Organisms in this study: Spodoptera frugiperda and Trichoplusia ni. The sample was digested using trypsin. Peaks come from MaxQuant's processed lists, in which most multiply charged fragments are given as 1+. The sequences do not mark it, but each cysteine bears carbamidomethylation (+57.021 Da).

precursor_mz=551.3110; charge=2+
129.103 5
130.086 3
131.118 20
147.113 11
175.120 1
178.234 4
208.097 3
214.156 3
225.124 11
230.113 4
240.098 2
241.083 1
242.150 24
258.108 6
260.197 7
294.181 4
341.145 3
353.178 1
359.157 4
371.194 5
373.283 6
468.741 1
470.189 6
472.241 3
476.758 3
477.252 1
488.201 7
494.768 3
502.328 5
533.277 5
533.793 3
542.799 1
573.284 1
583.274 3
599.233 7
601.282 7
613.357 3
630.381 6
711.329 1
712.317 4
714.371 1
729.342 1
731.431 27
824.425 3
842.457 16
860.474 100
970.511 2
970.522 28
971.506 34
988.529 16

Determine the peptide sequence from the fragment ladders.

The precursor has m/z 551.3110 and charge 2+, which gives a neutral mass of 1100.607 Da.

y series, read from the C-terminus, beginning at water plus a proton (19.018):
y1 147.113: +128.095 = K
y2 260.197: +113.084 = L/I
y3 373.283: +113.086 = L/I
y4 502.328: +129.045 = E
y5 630.381: +128.053 = Q
y6 731.431: +101.050 = T
y7 860.474: +129.043 = E
y8 988.529: +128.055 = Q
Remaining mass between the last y ion and MH+: 113.09 = L/I

b series read N-terminus first; origin at a proton (1.007):
b2 242.150: +241.143 = a gap that fits L/I + Q (order open)
b3 371.194: +129.044 = E
b4 472.241: +101.047 = T
b6 729.342: +257.101 = a gap that fits A + W, or C(+57.02) + P, or E + Q (order open)
From: last b ion; to: whole peptide (MH+ - H2O); difference: 354.26 = an unread stretch

Matched peptide: LQETQELLK. Calculated mass: 1100.608 Da. Note that the steps do not separate L from I.

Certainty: 99%
Identified fragments: 147.11 [y1], 260.20 [y2], 373.28 [y3], 502.33 [y4], 630.38 [y5], 731.43 [y6], 860.47 [y7], 988.53 [y8], 494.77 [y8^2], 242.15 [b2], 371.19 [b3], 472.24 [b4], 729.34 [b6], 129.10 [y1-H2O], 130.09 [y1-NH3], 613.36 [y5-NH3], 842.46 [y7-H2O], 970.52 [y8-H2O], 971.51 [y8-NH3], 225.12 [b2-NH3], 353.18 [b3-H2O], 583.27 [b5-NH3], 711.33 [b6-H2O], 712.32 [b6-NH3], 214.16 [a2], 542.80 [parent-NH3^2], 230.11 [int(TQ)], 240.10 [int(QE-H2O)], 258.11 [int(QE)], 341.15 [int(QET-H2O)], 359.16 [int(QET)], 488.20 [int(ETQE)]